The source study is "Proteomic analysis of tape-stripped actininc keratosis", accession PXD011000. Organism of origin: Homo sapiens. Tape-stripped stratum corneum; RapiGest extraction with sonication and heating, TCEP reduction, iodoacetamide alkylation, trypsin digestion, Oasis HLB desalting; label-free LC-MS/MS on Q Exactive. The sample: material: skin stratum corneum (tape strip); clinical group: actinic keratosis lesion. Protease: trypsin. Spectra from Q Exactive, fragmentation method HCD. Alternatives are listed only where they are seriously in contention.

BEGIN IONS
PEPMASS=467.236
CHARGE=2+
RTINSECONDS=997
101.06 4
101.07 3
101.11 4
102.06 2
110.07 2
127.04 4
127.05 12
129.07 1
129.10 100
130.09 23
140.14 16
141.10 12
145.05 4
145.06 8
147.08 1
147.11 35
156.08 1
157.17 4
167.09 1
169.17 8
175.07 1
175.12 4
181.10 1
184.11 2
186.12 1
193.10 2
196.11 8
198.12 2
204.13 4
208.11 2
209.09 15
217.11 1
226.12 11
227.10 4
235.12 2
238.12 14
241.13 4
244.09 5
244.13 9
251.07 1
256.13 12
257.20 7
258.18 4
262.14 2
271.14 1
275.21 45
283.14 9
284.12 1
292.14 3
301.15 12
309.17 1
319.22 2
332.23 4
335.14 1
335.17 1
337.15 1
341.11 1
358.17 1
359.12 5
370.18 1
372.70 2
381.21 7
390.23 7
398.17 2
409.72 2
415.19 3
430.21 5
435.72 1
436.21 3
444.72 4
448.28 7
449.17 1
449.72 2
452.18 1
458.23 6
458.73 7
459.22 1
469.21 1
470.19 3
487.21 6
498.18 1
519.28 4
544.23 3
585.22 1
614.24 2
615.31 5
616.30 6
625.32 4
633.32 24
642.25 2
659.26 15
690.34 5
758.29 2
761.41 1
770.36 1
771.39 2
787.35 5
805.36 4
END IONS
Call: [+57.0215]-DKNEDKK, 80% / D[+57.0215]KNEDKK, 5%
What each peak is for the first candidate: 129.10 = y1-H2O, 275.21 = y2, 147.11 = y1, 633.32 = y5, 130.09 = y1-NH3, 659.26 = b5, 301.15 = b2, 283.14 = b2-H2O, 145.06 = a1, 381.21 = y6 2+, 458.73 = precursor-NH3 2+, 257.20 = y2-H2O, 390.23 = y3, 458.23 = precursor-H2O 2+, 616.30 = y5-NH3, 487.21 = int(KNED), 359.12 = int(NED), 787.35 = b6, 615.31 = y5-H2O, 519.28 = y4, 258.18 = y2-NH3, 101.11 = imm(K), 544.23 = b4, 415.19 = b3, 372.70 = y6-NH3 2+, 102.06 = imm(E), 398.17 = b3-NH3, 284.12 = b2-NH3, 761.41 = y6, 341.11 = int(NED-H2O)